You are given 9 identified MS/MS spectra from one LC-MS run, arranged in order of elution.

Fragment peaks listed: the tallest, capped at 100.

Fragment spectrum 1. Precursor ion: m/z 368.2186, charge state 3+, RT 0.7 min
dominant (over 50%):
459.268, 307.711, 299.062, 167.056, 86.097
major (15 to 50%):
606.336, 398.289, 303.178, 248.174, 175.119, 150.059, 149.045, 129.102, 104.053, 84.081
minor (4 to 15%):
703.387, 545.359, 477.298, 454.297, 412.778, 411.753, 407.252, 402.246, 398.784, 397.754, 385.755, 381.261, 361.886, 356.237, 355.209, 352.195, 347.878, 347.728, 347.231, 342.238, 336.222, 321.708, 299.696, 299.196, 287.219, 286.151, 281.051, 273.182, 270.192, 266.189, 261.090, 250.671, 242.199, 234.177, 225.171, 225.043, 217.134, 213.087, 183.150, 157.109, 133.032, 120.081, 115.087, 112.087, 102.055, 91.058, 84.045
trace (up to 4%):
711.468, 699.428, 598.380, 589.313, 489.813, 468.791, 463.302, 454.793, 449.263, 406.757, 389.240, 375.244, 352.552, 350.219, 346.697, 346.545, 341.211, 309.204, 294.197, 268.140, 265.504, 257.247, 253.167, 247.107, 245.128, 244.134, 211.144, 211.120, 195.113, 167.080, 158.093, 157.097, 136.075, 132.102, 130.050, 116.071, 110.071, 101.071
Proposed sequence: ARKNKILEM
Confidence in the match: good, 95%
Monoisotopic mass: 1101.6328 Da | Backbone bonds with an ion: 5 of 8 | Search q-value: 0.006
Assignments: Imm-L/I at 86.10, y1 at 150.06, Imm-K-NH3 at 84.08, Imm-M at 104.05, b8^2 at 477.30, Imm-R-NH3 at 112.09, b6-H2O^2 at 347.23, b7^2 at 412.78, b5^2 at 299.70, Imm-E-H2O at 84.05, y2-H2O at 261.09, b6-NH3^2 at 347.73, b3 at 356.24, Imm-E at 102.06, b6 at 711.47, b5 at 598.38, b8-NH3^2 at 468.79, b2-NH3 at 211.12

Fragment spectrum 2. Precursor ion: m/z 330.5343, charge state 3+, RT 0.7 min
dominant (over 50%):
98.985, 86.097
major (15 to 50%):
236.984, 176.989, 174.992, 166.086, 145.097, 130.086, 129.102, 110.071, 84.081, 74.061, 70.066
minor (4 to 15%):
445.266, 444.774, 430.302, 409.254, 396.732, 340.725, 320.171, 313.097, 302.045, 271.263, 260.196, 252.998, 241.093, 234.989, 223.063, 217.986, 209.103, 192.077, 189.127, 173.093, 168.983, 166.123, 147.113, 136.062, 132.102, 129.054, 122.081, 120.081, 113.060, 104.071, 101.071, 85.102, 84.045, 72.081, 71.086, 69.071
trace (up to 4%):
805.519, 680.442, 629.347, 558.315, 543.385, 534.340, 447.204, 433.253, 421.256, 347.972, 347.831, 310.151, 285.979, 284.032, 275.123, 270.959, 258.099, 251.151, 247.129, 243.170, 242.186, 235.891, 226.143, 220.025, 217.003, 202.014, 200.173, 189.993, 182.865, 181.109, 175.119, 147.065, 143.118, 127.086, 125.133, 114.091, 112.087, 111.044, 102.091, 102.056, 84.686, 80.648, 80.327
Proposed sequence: TAHHLGLLK
Confidence in the match: firm, 99%
Monoisotopic mass: 988.5818 Da | Backbone bonds with an ion: 7 of 8 | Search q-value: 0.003
Assignments: Imm-L/I at 86.10, y1^2 at 74.06, Imm-K-NH3 at 84.08, y1-H2O at 129.10, Imm-H at 110.07, a2 at 145.10, y1-NH3 at 130.09, y1 at 147.11, y7^2 at 409.25, y4 at 430.30, y8^2 at 444.77, y2 at 260.20, y6^2 at 340.73, b2 at 173.09, b3 at 310.15, HLGL internal at 421.26, y2-NH3 at 243.17, y6 at 680.44, y5 at 543.39, y2-H2O at 242.19, b4 at 447.20

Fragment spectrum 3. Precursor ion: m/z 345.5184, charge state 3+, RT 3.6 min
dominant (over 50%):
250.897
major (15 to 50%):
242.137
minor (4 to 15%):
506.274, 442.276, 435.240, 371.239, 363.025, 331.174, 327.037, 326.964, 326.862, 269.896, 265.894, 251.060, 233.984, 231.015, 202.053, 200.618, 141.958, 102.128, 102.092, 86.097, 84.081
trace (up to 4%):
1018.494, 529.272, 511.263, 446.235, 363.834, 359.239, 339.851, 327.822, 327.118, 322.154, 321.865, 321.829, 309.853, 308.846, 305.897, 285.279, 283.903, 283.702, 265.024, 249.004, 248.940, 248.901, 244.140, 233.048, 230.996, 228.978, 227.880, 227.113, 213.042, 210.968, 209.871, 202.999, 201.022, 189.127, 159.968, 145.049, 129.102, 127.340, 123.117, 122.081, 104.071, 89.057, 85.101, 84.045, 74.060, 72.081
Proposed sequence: SRSPTALRM[+15.9949]
Confidence in the match: good, 90%
Monoisotopic mass: 1033.5339 Da | Backbone bonds with an ion: 5 of 8 | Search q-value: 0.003
Assignments: b3 at 331.17, Imm-L/I at 86.10, y4 at 506.27, y3 at 435.24, y4-CH4SO at 442.28, y3-CH4SO at 371.24, b2-NH3 at 227.11, y2 at 322.15, b5 at 529.27, b2 at 244.14, Imm-T at 74.06, b5-H2O at 511.26

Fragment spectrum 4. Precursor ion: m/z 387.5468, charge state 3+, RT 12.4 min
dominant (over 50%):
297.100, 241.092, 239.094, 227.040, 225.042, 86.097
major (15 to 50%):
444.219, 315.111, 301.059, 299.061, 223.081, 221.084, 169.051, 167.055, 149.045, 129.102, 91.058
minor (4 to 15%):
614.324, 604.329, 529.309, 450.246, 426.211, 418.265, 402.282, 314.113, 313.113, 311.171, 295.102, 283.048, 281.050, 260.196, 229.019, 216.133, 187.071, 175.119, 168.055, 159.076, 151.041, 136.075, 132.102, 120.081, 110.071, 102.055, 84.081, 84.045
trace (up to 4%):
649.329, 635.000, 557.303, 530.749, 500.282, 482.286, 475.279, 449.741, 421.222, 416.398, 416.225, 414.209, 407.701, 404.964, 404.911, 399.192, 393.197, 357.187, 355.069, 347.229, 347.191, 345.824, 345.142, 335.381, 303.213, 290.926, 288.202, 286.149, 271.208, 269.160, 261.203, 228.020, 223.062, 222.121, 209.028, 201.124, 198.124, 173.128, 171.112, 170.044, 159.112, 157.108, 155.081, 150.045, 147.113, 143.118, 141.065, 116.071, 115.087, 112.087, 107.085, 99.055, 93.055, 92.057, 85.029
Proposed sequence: REASLGEASKL
Confidence in the match: good, 90%
Monoisotopic mass: 1159.6197 Da | Backbone bonds with an ion: 9 of 10 | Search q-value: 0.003
Assignments: Imm-L/I at 86.10, b4 at 444.22, Imm-K-NH3 at 84.08, Imm-E at 102.06, b4-H2O at 426.21, Imm-E-H2O at 84.05, y4 at 418.27, a5 at 529.31, y1 at 132.10, y2 at 260.20, y6 at 604.33, b6 at 614.32, b5 at 557.30, b8^2 at 407.70, b2 at 286.15, y3 at 347.23, Imm-R-NH3 at 112.09, b3 at 357.19, a4 at 416.23, y4-NH3^2 at 201.12, b8-NH3^2 at 399.19

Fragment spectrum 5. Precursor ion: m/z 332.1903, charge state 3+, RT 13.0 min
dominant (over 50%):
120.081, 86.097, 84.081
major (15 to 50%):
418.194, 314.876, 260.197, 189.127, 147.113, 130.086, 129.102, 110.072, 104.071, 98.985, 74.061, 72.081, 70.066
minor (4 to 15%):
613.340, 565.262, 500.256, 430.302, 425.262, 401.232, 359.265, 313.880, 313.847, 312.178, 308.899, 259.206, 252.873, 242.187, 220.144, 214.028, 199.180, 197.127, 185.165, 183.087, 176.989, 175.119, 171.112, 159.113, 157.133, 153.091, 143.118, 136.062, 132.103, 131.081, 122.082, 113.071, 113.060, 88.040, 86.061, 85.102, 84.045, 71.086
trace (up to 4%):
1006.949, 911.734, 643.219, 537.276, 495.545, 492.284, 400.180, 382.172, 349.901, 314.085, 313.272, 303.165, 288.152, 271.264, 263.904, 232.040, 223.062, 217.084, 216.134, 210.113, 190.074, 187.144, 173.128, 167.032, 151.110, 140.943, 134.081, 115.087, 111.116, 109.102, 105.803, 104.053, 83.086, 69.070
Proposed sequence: KSSDFAVLK
Confidence in the match: firm, 99%
Monoisotopic mass: 993.5495 Da | Backbone bonds with an ion: 7 of 8 | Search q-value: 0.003
Assignments: Imm-F at 120.08, Imm-L/I at 86.10, Imm-K-NH3 at 84.08, Imm-V at 72.08, y1-H2O at 129.10, y1 at 147.11, y1^2 at 74.06, b4 at 418.19, y2 at 260.20, y1-NH3 at 130.09, y3 at 359.27, y4 at 430.30, b5 at 565.26, AV-CO internal at 143.12, AV internal at 171.11, y2-H2O at 242.19, Imm-D at 88.04, b4-H2O at 400.18, b3 at 303.17, b2 at 216.13

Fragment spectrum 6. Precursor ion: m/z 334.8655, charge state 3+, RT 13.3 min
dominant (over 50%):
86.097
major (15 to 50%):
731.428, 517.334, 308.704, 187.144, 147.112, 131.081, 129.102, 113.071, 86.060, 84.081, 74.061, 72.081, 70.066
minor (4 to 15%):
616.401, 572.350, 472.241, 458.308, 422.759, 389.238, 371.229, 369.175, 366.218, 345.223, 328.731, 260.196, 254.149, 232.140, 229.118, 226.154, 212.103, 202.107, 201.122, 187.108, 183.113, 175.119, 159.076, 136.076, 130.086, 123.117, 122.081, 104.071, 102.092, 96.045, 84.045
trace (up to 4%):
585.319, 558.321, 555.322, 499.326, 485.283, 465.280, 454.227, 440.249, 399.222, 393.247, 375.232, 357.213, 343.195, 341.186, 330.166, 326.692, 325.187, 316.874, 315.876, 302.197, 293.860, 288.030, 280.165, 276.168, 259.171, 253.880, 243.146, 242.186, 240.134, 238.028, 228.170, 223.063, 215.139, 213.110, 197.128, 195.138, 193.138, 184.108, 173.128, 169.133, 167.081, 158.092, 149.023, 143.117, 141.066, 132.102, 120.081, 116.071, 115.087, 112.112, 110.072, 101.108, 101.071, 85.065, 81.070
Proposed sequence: GTIDVKELK
Confidence in the match: firm, 99%
Monoisotopic mass: 1001.5757 Da | Backbone bonds with an ion: 7 of 8 | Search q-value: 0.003
Assignments: Imm-L/I at 86.10, y1-H2O at 129.10, a2 at 131.08, Imm-V at 72.08, Imm-K-NH3 at 84.08, y1^2 at 74.06, y5^2 at 308.70, y6 at 731.43, TI-CO internal at 187.14, y1 at 147.11, y4 at 517.33, y3-H2O at 371.23, b2 at 159.08, y2 at 260.20, y6^2 at 366.22, y1-NH3 at 130.09, ID internal at 229.12, y5 at 616.40, y7^2 at 422.76, y3 at 389.24, b4-H2O at 369.18, Imm-E-H2O at 84.05, ID-CO internal at 201.12, b3-H2O at 254.15, DVKE internal at 472.24, TI-H2O internal at 197.13, y6-H2O^2 at 357.21, TI internal at 215.14, b2-H2O at 141.07, VK internal at 228.17, y4^2 at 259.17, y4-H2O at 499.33, Imm-K at 101.11, y2-H2O at 242.19, TID internal at 330.17, DVK internal at 343.20

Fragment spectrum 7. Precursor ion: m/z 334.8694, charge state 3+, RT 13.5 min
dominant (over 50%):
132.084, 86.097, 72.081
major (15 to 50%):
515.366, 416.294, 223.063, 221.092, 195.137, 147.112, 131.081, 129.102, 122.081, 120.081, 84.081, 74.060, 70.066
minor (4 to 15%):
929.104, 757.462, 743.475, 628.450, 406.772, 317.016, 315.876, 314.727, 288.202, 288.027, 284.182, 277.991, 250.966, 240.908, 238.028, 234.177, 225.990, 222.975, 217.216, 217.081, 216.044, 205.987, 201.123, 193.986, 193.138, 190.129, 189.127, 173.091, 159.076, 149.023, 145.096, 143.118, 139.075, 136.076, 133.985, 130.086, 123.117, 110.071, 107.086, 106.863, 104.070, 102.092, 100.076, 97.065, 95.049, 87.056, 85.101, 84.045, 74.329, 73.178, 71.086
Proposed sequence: SATDLVLRK
Confidence in the match: firm, 99%
Monoisotopic mass: 1001.5869 Da | Backbone bonds with an ion: 6 of 8 | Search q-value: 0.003
Assignments: Imm-L/I at 86.10, Imm-V at 72.08, a2 at 131.08, y1-H2O at 129.10, Imm-K-NH3 at 84.08, y1^2 at 74.06, y3 at 416.29, y1 at 147.11, y4 at 515.37, b2 at 159.08, y5 at 628.45, y1-NH3 at 130.09, y5^2 at 314.73, y6 at 743.48

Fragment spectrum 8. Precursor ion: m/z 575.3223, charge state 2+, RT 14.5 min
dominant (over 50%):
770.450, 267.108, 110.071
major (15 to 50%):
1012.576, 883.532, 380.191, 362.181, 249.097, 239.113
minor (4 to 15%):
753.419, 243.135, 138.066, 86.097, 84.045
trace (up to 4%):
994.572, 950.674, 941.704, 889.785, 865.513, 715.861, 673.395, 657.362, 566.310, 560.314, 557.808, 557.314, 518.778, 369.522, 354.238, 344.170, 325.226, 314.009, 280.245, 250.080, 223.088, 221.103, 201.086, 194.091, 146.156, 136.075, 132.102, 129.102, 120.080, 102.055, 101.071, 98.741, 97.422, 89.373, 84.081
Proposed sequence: HEIPLRNGTL
Confidence in the match: firm, 99%
Monoisotopic mass: 1148.6302 Da | Backbone bonds with an ion: 6 of 9 | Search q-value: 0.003
Assignments: Imm-H at 110.07, b2 at 267.11, y7 at 770.45, y8 at 883.53, b3-H2O at 362.18, y9 at 1012.58, b3 at 380.19, a2 at 239.11, b2-H2O at 249.10, Imm-L/I at 86.10, EI internal at 243.14, Imm-E-H2O at 84.05, y7-NH3 at 753.42, precursor-H2O^2 at 566.31, y1 at 132.10, Imm-E at 102.06, y9-H2O at 994.57, y5 at 560.31, y6 at 673.40

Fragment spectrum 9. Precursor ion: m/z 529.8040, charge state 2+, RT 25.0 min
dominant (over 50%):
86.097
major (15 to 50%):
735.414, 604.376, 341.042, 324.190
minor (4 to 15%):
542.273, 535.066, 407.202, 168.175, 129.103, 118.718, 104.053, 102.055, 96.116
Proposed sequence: [-17.0265]-QVIMSIRTK
Confidence in the match: good, 90%
Monoisotopic mass: 1057.5954 Da | Backbone bonds with an ion: 3 of 8 | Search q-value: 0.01
Assignments: Imm-L/I at 86.10, y5 at 604.38, y6 at 735.41, b3 at 324.19, b5 at 542.27, y1-H2O at 129.10, Imm-M at 104.05

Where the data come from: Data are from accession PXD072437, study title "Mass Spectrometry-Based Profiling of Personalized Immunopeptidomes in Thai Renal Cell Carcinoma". Species sampled: Homo sapiens. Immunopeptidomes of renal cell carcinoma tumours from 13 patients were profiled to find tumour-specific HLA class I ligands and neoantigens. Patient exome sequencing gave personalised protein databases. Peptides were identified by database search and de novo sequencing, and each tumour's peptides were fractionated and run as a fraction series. The sample: material: kidney tumour tissue; clinical group: renal cell carcinoma; extract: HLA class I immunopeptides (W6/32 immunoprecipitation); fraction: 1. The peptides were not produced by a protease digestion step. Analysis was carried out on Q Exactive HF.